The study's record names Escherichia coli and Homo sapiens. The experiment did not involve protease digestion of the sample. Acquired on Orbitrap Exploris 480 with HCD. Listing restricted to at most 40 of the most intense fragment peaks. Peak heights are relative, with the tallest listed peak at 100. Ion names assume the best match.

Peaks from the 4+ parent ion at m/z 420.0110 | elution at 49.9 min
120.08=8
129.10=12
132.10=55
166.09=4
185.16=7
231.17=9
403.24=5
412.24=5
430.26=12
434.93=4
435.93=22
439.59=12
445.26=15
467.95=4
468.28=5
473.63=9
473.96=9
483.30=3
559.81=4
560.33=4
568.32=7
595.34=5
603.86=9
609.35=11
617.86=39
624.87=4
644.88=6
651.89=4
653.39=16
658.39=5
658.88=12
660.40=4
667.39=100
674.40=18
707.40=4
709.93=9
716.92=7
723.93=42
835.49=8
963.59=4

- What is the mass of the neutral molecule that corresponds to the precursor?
  First m/z − 1.00728, then × 4: 1676.015 Da.

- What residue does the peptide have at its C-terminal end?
  Leucine or isoleucine [L/I].

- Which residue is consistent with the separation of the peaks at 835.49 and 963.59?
  The observed gap, 128.10, agrees with the residue mass of lysine (K), 128.09.

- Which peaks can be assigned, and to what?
  132.10: y1, 231.17: y2, 560.33: b5, 707.40: b6, 835.49: b7, 963.59: b8, 568.32: b10 2+, 617.86: b11 2+, 412.24: b11 3+, 667.39: b12 2+, 445.26: b12 3+, 723.93: b13 2+, 559.81: b10-NH3 2+, 609.35: b11-NH3 2+, 658.39: b12-H2O 2+, 658.88: b12-NH3 2+, 120.08: immonium F

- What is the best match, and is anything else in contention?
  KARGFFKKGDVVIVL
How sure: confident

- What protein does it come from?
  Pyruvate kinase PKM (PKM, P14618, Homo sapiens), residues 498 to 512.

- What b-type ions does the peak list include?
  b5, b6, b7, b8, b10, b11, b12 and b13.